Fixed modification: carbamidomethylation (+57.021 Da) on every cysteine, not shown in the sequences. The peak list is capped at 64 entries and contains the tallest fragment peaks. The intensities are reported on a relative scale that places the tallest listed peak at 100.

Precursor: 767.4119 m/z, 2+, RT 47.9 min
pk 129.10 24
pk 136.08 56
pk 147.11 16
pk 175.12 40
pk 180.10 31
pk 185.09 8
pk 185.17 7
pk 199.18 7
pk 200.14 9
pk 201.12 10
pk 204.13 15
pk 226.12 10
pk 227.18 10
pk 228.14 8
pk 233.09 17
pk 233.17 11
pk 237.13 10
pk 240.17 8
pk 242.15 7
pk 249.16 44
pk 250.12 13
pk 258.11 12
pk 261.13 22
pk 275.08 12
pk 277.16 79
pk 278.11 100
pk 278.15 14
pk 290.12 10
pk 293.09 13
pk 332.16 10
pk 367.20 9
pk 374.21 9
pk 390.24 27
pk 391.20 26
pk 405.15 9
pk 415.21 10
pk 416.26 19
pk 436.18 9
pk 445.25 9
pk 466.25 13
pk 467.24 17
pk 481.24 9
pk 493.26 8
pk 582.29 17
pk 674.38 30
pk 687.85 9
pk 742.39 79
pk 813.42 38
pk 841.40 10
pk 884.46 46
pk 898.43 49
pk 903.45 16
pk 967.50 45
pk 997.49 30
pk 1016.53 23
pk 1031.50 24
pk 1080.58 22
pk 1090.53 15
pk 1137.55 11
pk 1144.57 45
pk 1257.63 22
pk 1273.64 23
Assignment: IYLIM[+15.9949]AAPNDIQR, 0.99
Mods: oxidation on M5; Backbone bonds with an ion: 8 of 12; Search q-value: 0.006; Observed mass: 1532.809 Da; Residues the ladder does not order: I1-Y2, P8-D10, I11-Q12
Fragment matches:
136.08,Y immonium
175.12,y1
249.16,a2
277.16,b2
290.12,int(M[+15.9949]AA)
374.21,int(LIM[+15.9949])
390.24,b3
416.26,y3
445.25,int(LIM[+15.9949]A)
742.39,y6
813.42,y7
884.46,y8
967.50,y9-CH4SO
1031.50,y9
1080.58,y10-CH4SO
1144.57,y10

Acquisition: Proteins were proteolysed with trypsin. MS instrument: Orbitrap Fusion Lumos.